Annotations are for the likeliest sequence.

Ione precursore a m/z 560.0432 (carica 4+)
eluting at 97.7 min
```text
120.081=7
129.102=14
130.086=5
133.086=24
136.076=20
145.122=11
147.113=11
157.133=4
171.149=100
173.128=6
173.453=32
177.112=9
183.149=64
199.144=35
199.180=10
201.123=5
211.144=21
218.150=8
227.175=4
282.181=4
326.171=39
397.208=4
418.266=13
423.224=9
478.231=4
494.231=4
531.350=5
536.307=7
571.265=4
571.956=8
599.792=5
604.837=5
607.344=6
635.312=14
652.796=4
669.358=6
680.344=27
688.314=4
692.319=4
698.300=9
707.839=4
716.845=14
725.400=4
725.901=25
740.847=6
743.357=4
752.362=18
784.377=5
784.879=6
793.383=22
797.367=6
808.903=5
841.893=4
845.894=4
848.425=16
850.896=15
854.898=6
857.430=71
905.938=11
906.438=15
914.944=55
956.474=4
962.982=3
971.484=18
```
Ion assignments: 129.102 [y1-H2O], 130.086 [y1-NH3], 136.076 [imm Y], 147.113 [y1], 171.149 [a2], 183.149 [int(PI-CO)], 199.144 [b2], 199.180 [int(LL-CO)], 201.123 [y2-NH3], 211.144 [int(PI)], 218.150 [y2], 227.175 [int(LL)], 282.181 [int(PLA)], 326.171 [int(PID)], 397.208 [int(DPLA)], 418.266 [y4], 423.224 [int(PIDP)], 531.350 [y5], 536.307 [int(PIDPL)], 599.792 [y10++], 607.344 [int(PIDPLA)], 635.312 [y11++], 707.839 [y12-H2O++], 716.845 [y12++], 743.357 [y13-H2O++], 752.362 [y13++], 808.903 [y14++], 848.425 [y15-H2O++], 857.430 [y15++], 905.938 [y16-H2O++], 906.438 [y16-NH3++], 914.944 [y16++], 971.484 [y17++]
Sequence: VVPIDPLAYAWSENLLSIAK with a calcium ion in place of two protons (+37.947 Da) (unlocalised)
Est. probability: 90%
Next best: -
Organism: Sulfurospirillum multivorans

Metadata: Species in the dataset: Sulfurospirillum multivorans and Sulfurospirillum cavolei NBRC 109482. Proteomics of Sulfurospirillum multivorans and Sulfurospirillum cavolei to study fermentative hydrogen production. Cells were grown on pyruvate alone (fermentation) or pyruvate with fumarate as electron acceptor (respiration), and their proteomes were compared to identify the hydrogenase and enzymes involved in fermentation. The sample: material: cells; extract: crude extract, short SDS gel cleanup. The peptides result from digestion with trypsin. Spectra were acquired by HCD fragmentation; the instrument was Orbitrap Fusion.